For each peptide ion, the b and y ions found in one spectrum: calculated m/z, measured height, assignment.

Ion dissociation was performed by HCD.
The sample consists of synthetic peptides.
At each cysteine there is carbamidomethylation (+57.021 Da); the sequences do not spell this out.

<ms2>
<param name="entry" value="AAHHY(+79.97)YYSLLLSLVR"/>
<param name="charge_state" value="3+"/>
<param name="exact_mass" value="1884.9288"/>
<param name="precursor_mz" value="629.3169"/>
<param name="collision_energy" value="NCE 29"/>
<mz_values>1186.472 1073.388 986.356 900.588 823.292 813.556 700.472 650.282 593.740 587.388 537.197 493.681 474.303 412.150 387.271 175.119</mz_values>
<intensity_values>23 17 14 20 14 16 70 8 17 100 31 15 73 13 5 17</intensity_values>
<label>"b9" "b8" "b7" "y8" "b6" "y7" "y6" "b10(2+)" "b9(2+)" "y5" "b8(2+)" "b7(2+)" "y4" "b6(2+)" "y3" "y1"</label>
</ms2>

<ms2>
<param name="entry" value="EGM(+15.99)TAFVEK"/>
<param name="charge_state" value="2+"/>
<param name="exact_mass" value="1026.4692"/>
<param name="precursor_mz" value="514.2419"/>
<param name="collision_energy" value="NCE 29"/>
<mz_values>898.434 841.412 694.377 593.329 522.292 449.721 421.210 375.224 334.107 276.155 187.071 147.113</mz_values>
<intensity_values>5 8 87 83 100 2 10 49 7 56 6 38</intensity_values>
<label>"y8" "y7" "y6" "y5" "y4" "y8(2+)" "y7(2+)" "y3" "b3" "y2" "b2" "y1"</label>
</ms2>

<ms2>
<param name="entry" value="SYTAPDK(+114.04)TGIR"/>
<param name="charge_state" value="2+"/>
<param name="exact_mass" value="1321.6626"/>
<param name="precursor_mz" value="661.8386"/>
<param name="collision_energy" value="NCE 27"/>
<mz_values>1072.575 971.527 900.490 803.437 688.410 618.323 536.791 486.267 450.749 446.272 423.187 352.150 345.224 251.103 175.119</mz_values>
<intensity_values>22 23 100 4 5 3 13 17 51 4 4 18 3 19 2</intensity_values>
<label>"y9" "y8" "y7" "y6" "y5" "y10(2+)" "y9(2+)" "y8(2+)" "y7(2+)" "y4" "b4" "b3" "y3" "b2" "y1"</label>
</ms2>

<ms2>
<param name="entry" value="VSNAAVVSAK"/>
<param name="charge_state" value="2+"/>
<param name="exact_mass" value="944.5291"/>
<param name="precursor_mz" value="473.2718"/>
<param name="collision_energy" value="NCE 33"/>
<mz_values>846.468 759.436 645.393 574.356 542.293 503.319 443.225 404.250 372.188 305.182 301.151 218.150 187.108 147.113</mz_values>
<intensity_values>100 80 61 79 9 49 21 68 9 62 15 15 44 20</intensity_values>
<label>"y9" "y8" "y7" "y6" "b6" "y5" "b5" "y4" "b4" "y3" "b3" "y2" "b2" "y1"</label>
</ms2>

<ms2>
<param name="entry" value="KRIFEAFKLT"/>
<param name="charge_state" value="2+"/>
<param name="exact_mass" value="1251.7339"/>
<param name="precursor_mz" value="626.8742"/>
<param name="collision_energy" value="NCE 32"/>
<mz_values>1020.599 892.504 745.436 674.398 567.345 545.356 510.803 508.313 446.756 373.221 361.245 285.203 233.150 120.066</mz_values>
<intensity_values>38 93 32 18 100 5 51 5 5 3 8 2 10 3</intensity_values>
<label>"b8" "b7" "b6" "b5" "b9(2+)" "b4" "b8(2+)" "y4" "b7(2+)" "b6(2+)" "y3" "b2" "y2" "y1"</label>
</ms2>

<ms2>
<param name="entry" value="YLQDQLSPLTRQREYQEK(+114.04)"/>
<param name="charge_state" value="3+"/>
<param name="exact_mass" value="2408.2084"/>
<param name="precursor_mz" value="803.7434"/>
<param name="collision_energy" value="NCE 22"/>
<mz_values>1123.580 1075.037 1067.038 1010.516 1003.008 946.487 945.495 881.466 864.955 848.415 824.924 781.408 761.383 648.299 520.240 405.213 277.155 261.156</mz_values>
<intensity_values>9 14 100 8 82 6 30 35 2 2 36 20 6 7 7 10 19 6</intensity_values>
<label>"y17(2+)" "b17(2+)" "y16(2+)" "b16(2+)" "y15(2+)" "b15(2+)" "y14(2+)" "y13(2+)" "b14(2+)" "b7" "y12(2+)" "y11(2+)" "b6" "b5" "b4" "b3" "b2" "y1"</label>
</ms2>

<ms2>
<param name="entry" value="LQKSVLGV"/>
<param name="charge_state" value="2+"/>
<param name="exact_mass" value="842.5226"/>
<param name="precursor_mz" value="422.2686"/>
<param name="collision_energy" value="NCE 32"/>
<mz_values>730.446 726.451 669.429 602.387 556.345 474.292 457.277 387.260 370.245 288.192 242.150 175.108 118.086</mz_values>
<intensity_values>25 8 16 73 28 2 12 3 7 15 37 100 68</intensity_values>
<label>"y7" "b7" "b6" "y6" "b5" "y5" "b4" "y4" "b3" "y3" "b2" "y2" "y1"</label>
</ms2>

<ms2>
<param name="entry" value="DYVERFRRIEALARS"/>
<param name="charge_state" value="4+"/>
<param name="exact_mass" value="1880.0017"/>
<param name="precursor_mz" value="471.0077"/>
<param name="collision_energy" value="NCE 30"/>
<mz_values>589.332 540.627 534.978 517.309 516.948 501.955 479.253 458.941 455.574 446.272 378.166 374.865 333.188 279.098 106.050</mz_values>
<intensity_values>12 12 100 38 6 19 6 100 56 25 6 19 38 31 6</intensity_values>
<label>"y14(3+)" "b13(3+)" "y13(3+)" "y5" "b12(3+)" "y12(3+)" "b11(3+)" "y11(3+)" "b10(3+)" "y4" "b3" "b8(3+)" "y3" "b2" "y1"</label>
</ms2>

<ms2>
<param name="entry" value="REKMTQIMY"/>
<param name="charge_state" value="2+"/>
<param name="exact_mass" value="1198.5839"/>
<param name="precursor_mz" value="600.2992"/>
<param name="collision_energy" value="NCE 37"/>
<mz_values>1018.517 887.477 774.393 646.334 545.286 509.762 444.242 414.246 387.700 323.671 313.122 286.151 182.081</mz_values>
<intensity_values>8 30 100 21 28 6 12 14 17 6 35 18 51</intensity_values>
<label>"b8" "b7" "b6" "b5" "b4" "b8(2+)" "b7(2+)" "b3" "b6(2+)" "b5(2+)" "y2" "b2" "y1"</label>
</ms2>